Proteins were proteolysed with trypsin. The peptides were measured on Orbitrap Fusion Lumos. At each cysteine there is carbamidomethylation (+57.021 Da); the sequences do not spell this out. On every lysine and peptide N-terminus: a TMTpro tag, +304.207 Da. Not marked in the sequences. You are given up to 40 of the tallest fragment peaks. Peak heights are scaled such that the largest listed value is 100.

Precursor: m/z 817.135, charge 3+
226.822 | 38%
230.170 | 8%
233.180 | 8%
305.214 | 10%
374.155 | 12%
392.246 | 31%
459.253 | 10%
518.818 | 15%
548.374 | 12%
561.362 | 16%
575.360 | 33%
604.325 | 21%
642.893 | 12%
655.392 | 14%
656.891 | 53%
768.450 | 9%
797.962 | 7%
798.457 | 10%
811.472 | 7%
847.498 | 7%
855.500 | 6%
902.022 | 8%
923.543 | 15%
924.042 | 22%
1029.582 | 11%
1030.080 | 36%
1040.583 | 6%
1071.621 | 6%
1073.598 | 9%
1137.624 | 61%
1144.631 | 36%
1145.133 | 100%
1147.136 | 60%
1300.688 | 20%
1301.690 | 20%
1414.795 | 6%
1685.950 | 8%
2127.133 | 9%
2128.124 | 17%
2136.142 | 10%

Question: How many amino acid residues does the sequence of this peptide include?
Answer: Length: 16 residues.

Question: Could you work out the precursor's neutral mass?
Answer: In daltons, 2448.383, from (m/z − 1.00728) × 3.

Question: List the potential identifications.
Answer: SPDKIYPGQVLRIPEE (firm)

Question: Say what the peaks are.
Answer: 305.214 whole tag, 374.155 y3, 392.246 b1, 518.818 b4^2, 575.360 b5^2, 604.325 b3, 656.891 b6^2, 797.962 b9^2, 798.457 b9^2+i, 847.498 b10^2, 855.500 y7, 923.543 y13^2, 924.042 y13^2+i, 1029.582 y15^2, 1040.583 y9, 1137.624 y10, 1300.688 y11, 1301.690 y11+i

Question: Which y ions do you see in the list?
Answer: y3, y7, y9, y10, y11, y13 and y15.

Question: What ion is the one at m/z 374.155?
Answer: m/z 374.155 is y3: the last 3 residues (PEE), charge 1+.